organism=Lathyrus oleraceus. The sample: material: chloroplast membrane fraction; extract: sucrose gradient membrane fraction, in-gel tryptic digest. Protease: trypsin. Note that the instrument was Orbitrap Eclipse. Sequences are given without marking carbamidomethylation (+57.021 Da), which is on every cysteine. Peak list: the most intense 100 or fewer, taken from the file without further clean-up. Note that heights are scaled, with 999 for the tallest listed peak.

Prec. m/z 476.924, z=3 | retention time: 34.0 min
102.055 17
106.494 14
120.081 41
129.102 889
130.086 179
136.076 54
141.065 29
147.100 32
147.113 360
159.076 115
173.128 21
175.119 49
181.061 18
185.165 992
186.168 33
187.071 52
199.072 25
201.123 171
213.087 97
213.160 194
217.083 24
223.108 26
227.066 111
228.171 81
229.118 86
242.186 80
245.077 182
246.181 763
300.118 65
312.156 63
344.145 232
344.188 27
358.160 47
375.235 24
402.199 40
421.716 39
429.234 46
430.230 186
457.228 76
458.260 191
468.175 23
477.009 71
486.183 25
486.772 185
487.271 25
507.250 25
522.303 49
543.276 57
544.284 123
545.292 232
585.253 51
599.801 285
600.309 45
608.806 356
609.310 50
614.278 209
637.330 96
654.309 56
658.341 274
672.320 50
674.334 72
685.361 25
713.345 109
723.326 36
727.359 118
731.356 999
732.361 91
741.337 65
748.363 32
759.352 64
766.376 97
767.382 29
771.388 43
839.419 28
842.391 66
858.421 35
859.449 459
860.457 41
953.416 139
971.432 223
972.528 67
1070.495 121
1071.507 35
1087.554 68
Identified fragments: [(731.356, "y7"), (185.165, "a2"), (129.102, "y1-18"), (246.181, "y2"), (859.449, "y8"), (147.113, "y1"), (608.806, "y11^2+"), (599.801, "y11-18^2+"), (658.341, "y12^2+"), (344.145, "int VED"), (545.292, "y5"), (213.160, "b2"), (458.260, "y4"), (430.230, "y8^2+"), (486.772, "y9^2+"), (245.077, "int ED"), (130.086, "y1-17"), (201.123, "int VE-28"), (544.284, "y10^2+"), (159.076, "int GE-28"), (227.066, "int ED-18"), (713.345, "y7-18"), (213.087, "int PD"), (732.361, "y7 isotope"), (229.118, "int VE"), (228.171, "y2-18"), (242.186, "int IK"), (457.228, "b4"), (674.334, "y6"), (1087.554, "y10"), (972.528, "y9"), (300.118, "int SPD"), (312.156, "int PDV"), (187.071, "int GE"), (609.310, "y11^2+ isotope"), (358.160, "int EDI"), (429.234, "a4"), (860.457, "y8 isotope"), (402.199, "int KGES"), (421.716, "y8-17^2+"), (186.168, "a2 isotope"), (199.072, "int ES-18"), (487.271, "y9^2+ isotope"), (217.083, "int ES"), (102.055, "E immonium")]
Proposed sequence: LVEDIKGESPDVK
How sure: 99%
Molecular formula: C62H105N15O23 | Monoisotopic mass: 1427.7508 Da | Intensity explained: 80% | Backbone bonds with an ion: 11 of 12 | Measured neutral mass: 1427.750 Da | Order not fixed by the main ion series: P10-D11